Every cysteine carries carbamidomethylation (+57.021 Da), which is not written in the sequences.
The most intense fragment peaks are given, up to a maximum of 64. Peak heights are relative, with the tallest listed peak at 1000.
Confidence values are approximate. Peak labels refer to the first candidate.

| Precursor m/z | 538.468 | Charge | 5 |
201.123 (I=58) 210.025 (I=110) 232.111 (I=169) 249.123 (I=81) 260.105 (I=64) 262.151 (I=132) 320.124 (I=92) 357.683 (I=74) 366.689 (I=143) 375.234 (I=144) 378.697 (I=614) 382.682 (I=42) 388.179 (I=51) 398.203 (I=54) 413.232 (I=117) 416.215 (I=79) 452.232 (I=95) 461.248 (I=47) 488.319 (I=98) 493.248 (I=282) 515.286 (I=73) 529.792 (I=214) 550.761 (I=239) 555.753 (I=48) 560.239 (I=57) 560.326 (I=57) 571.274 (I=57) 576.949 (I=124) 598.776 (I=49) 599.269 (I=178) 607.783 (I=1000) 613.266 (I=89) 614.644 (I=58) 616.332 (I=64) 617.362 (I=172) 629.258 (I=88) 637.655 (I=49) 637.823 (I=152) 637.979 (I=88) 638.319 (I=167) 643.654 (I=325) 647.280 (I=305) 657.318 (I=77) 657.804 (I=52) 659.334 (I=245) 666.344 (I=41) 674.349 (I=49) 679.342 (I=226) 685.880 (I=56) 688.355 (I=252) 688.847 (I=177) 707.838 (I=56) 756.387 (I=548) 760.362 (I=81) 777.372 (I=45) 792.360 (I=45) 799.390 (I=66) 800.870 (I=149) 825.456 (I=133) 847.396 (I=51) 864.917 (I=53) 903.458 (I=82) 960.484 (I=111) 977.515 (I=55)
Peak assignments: {"y2 +SR": 262.151, "y3 +I": 375.234, "y4 +I": 488.319, "y5 +E": 617.362, "y7 +HA": 825.456, "y7^2": 413.232, "y8^2 +C": 493.248, "y9^2 +D": 550.761, "y10^2 +N": 607.783, "y11^2 +V": 657.318, "y12^2 +T": 707.838, "y14^2 +GE": 800.870, "y15^2 +K": 864.917, "y15^3": 576.949, "y16^3 +L": 614.644, "y17^3 +S": 643.654, "b2 +CV": 260.105, "b6": 647.280, "b7 +L": 760.362, "b8 +S": 847.396, "b9 +L": 960.484, "b12^2 +KGE": 637.823, "y10-18^2": 598.776, "y10-17^2": 599.269, "y14-17^2": 792.360, "b13-18^2": 679.342, "a2": 232.111, "internal SL": 201.123, "internal KGDS": 388.179, "internal KGET": 416.215, "b12^2 M+1": 638.319}
Candidates:
  CVKGDSLSLKGETVNDCHAEIISR | very high
Molecular formula: C110H186N34O40S2
Calculated mass: 2687.3007 Da
Backbone bonds with an ion: 16 of 23
Protein match: Double-stranded RNA-specific adenosine deaminase (ADAR, P55265)
Position in protein: 893-916
Measured neutral mass: 2687.304 Da
Stretches of unproven order: C1-V2, K3-S6, G11-E12, H18-A19, S23-R24

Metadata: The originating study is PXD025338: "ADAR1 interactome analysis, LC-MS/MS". The sample analysed here came from Homo sapiens. Experimental condition: strain: HEK-293T; material: cells. Cleavage enzyme: trypsin. The spectra come from Q Exactive, and fragmentation was by HCD.